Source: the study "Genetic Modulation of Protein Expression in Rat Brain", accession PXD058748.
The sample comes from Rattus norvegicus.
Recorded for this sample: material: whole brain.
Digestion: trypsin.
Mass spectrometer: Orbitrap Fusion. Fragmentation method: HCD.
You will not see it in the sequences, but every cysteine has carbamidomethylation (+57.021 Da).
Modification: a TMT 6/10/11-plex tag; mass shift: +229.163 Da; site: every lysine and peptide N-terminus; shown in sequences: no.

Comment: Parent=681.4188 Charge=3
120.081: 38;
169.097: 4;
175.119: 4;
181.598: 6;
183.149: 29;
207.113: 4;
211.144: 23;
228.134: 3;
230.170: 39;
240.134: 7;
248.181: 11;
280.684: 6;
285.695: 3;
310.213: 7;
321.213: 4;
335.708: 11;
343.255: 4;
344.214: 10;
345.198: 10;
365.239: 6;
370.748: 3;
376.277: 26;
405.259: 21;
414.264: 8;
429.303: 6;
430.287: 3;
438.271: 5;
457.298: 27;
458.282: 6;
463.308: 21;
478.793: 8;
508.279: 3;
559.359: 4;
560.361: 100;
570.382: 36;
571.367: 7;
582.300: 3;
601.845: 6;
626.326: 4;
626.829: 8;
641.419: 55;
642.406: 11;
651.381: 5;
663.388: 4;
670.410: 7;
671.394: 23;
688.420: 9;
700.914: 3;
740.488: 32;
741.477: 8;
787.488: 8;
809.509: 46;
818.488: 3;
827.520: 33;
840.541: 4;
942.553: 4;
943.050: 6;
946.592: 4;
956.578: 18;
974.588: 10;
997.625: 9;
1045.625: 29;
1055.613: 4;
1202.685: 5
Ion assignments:
mz,ion
120.081,imm(F)
169.097,internal AP
183.149,internal PL-CO
211.144,internal PL
228.134,internal VQ
230.170,cleaved tag
280.684,y(3)²⁺
310.213,internal PLV
335.708,y(4)-H2O²⁺
344.214,b(1)
376.277,y(1)
429.303,a(2)
438.271,internal PLVQ
457.298,b(2)
463.308,y(2)
560.361,y(3)
570.382,b(3)
641.419,b(4)
670.410,y(4)-H2O
671.394,y(4)-NH3
688.420,y(4)
740.488,b(5)
787.488,y(5)
809.509,b(6)-H2O
827.520,b(6)
946.592,a(7)
956.578,b(7)-H2O
974.588,b(7)
997.625,y(7)
1045.625,b(8)
Peptide call: NILAVSFAPLVQPSK, probability 0.99
Elemental formula: C90[13C]8H162N20[15N]2O24
Calculated monoisotopic mass: 2041.2341 Da
Mass error: +0.2 ppm
Share of listed intensity explained: 77%
Backbone bonds with an ion: 13 of 14